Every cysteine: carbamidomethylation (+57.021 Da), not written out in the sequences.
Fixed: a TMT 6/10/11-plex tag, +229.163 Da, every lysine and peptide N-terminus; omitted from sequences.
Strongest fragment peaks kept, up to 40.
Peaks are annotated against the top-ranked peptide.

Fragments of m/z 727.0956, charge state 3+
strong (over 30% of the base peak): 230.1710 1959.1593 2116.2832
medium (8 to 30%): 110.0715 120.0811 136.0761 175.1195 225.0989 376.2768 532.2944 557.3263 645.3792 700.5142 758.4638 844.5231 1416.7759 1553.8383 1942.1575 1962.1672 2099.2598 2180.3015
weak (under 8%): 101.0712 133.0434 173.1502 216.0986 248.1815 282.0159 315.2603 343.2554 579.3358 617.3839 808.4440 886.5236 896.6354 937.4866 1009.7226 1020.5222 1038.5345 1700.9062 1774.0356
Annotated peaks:
y1 +R 175.12
b1 +I 343.26
b2 +K 700.51
b4 +PV 896.64
b5 +L 1009.72
a1 315.26
whole tag 230.17
Sequences that fit:
1. IKPVLM[Oxidation]MNKMDR: 0.35
2. IKPVLMM[Oxidation]NKMDR: 0.35
3. IKPVLMMNKM[Oxidation]DR: 0.20
Measured neutral mass: 2178.265 Da

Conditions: The biological material was derived from Homo sapiens. The sample: strain: iPSC line with NKX2-1 GFP and SFTPC tdTomato reporters; material: iPSC-derived alveolar epithelial type 2 cells; genotype: doxycycline-inducible KRAS G12D in AAVS1; extract: whole proteome; tmt mix: doxycycline vs vehicle. Enzyme: trypsin. Recorded on Q Exactive HF-X. Peaks come from MaxQuant's processed lists, in which most multiply charged fragments are given as 1+.